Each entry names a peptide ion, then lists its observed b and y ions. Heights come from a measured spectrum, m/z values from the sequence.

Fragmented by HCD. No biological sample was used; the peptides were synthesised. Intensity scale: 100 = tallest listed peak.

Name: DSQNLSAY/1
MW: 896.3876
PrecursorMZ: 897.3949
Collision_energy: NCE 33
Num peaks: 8
182.081 14 y1
203.066 19 b2
253.118 7 y2
331.125 29 b3
445.168 100 b4
558.252 93 b5
645.284 12 b6
716.321 8 b7

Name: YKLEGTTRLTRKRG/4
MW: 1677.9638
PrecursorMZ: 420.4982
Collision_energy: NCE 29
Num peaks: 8
292.166 4 b2
382.567 6 y10³⁺
425.581 13 y11³⁺
463.276 100 y12³⁺
505.974 31 y13³⁺
573.347 4 y10²⁺
637.868 5 y11²⁺
694.410 5 y12²⁺

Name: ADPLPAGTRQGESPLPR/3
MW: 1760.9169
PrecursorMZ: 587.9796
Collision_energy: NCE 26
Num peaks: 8
187.071 2 b2
284.124 6 b3
397.208 3 b4
599.320 3 y11²⁺
634.839 3 y12²⁺
683.365 100 y13²⁺
739.907 4 y14²⁺
788.434 15 y15²⁺

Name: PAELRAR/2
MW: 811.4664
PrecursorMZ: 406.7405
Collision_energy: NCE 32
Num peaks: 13
169.097 58 b2
175.119 51 y1
246.156 22 y2
258.174 100 y4²⁺
284.166 6 b5²⁺
298.140 26 b3
322.696 11 y5²⁺
358.214 38 y6²⁺
515.341 17 y4
567.325 23 b5
638.362 8 b6
644.384 38 y5
715.421 60 y6

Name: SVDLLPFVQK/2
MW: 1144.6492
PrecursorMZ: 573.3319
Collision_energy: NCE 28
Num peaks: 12
147.113 3 y1
187.108 31 b2
275.171 7 y2
302.135 49 b3
374.240 7 y3
415.219 24 b4
521.308 3 y4
528.303 5 b5
618.361 100 y5
731.445 27 y6
844.529 11 y7
959.556 57 y8

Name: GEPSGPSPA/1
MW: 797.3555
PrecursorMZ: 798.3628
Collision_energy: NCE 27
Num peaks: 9
187.108 13 y2
274.140 1 y3
284.124 1 b3
371.193 13 y4
428.214 12 y5
515.246 2 y6
525.230 3 b6
612.299 100 y7
709.315 1 b8

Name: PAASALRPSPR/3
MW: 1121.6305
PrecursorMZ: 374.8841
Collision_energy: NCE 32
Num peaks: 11
169.097 10 b2
175.119 11 y1
240.134 2 b3
272.172 2 y2
359.204 1 y3
398.743 3 y7²⁺
442.259 10 y8²⁺
456.257 28 y4
477.778 49 y9²⁺
513.296 100 y10²⁺
612.358 2 y5

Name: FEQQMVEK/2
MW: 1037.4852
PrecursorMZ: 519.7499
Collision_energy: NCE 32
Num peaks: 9
147.113 27 y1
276.155 34 y2
277.118 43 b2
375.224 29 y3
405.177 11 b3
506.264 40 y4
634.323 24 y5
762.381 100 y6
891.424 55 y7

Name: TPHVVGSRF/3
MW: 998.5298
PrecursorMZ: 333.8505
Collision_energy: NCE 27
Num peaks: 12
218.121 1 b4²⁺
283.158 1 y5²⁺
322.187 2 y2
336.167 26 b3
401.222 54 y7²⁺
409.219 9 y3
435.235 13 b4
449.748 51 y8²⁺
466.241 100 y4
565.309 65 y5
664.378 76 y6
801.437 7 y7

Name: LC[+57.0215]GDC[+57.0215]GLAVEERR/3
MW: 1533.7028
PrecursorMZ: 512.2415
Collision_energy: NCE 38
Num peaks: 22
166.114 4 y2²⁺
175.119 31 y1
230.635 4 y3²⁺
274.122 9 b2
295.156 1 y4²⁺
331.143 11 b3
331.220 16 y2
344.690 3 y5²⁺
380.209 10 y6²⁺
436.751 6 y7²⁺
446.170 1 b4
460.263 9 y3
465.262 20 y8²⁺
545.277 100 y9²⁺
589.305 4 y4
602.791 14 y10²⁺
631.301 79 y11²⁺
663.223 2 b6
688.374 4 y5
711.317 52 y12²⁺
759.411 5 y6
929.516 2 y8

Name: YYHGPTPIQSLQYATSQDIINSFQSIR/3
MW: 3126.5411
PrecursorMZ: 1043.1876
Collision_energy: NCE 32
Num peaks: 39
175.119 26 y1
288.203 5 y2
375.235 26 y3
408.687 5 b7²⁺
464.193 13 b3
503.294 15 y4
521.214 8 b4
529.259 5 b9²⁺
539.306 4 y9²⁺
572.775 12 b10²⁺
629.317 5 b11²⁺
650.362 23 y5
693.346 21 b12²⁺
719.315 24 b6
737.394 39 y6
774.878 12 b13²⁺
810.396 8 b14²⁺
851.437 100 y7
860.920 6 b15²⁺
929.452 27 b8
964.521 95 y8
1025.979 4 b18²⁺
1057.510 27 b9
1077.605 44 y9
1082.521 3 b19²⁺
1144.542 16 b10
1192.632 56 y10
1239.600 10 b22²⁺
1257.626 19 b11
1320.691 30 y11
1385.685 33 b12
1407.723 40 y12
1508.770 35 y13
1548.748 17 b13
1579.807 19 y14
1619.785 14 b14
1720.833 4 b15
1742.871 10 y15
1870.929 4 y16